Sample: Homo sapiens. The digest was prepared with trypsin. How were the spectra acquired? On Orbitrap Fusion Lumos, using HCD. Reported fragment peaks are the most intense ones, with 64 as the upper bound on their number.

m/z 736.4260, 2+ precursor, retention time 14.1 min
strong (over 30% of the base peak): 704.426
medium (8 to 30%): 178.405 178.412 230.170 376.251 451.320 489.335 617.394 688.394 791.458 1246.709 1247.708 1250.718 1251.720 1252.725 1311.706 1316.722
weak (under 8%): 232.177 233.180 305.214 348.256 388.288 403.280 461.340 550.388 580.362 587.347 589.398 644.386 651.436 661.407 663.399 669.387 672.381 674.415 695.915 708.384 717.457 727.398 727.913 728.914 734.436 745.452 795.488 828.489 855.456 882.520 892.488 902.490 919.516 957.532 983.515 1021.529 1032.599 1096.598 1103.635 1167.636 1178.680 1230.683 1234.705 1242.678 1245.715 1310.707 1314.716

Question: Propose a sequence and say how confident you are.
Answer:
1. [TMTpro]-ALQGAM[Oxidation]EK[TMTpro]	99%

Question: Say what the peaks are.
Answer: 305.214 (whole tag) | 348.256 (a1) | 376.251 (b1) | 451.320 (y1) | 461.340 (a2) | 489.335 (b2) | 580.362 (y2) | 589.398 (a3) | 617.394 (b3) | 663.399 (y3-CH4SO) | 674.415 (b4) | 704.426 (p-CH4SO^2+) | 717.457 (a5) | 727.398 (y3) | 727.913 (p-NH3^2+) | 734.436 (y4-CH4SO) | 745.452 (b5) | 791.458 (y5-CH4SO) | 828.489 (b6-CH4SO) | 855.456 (y5) | 892.488 (b6) | 919.516 (y6-CH4SO) | 957.532 (b7-CH4SO) | 983.515 (y6) | 1021.529 (b7) | 1032.599 (y7-CH4SO) | 1096.598 (y7)

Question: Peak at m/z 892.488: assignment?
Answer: m/z 892.488 corresponds to b6, i.e. the first 6 residues (ALQGAM), charge 1+.

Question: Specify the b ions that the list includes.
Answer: b1, b2, b3, b4, b5, b6 and b7.

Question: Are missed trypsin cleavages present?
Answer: The peptide contains none.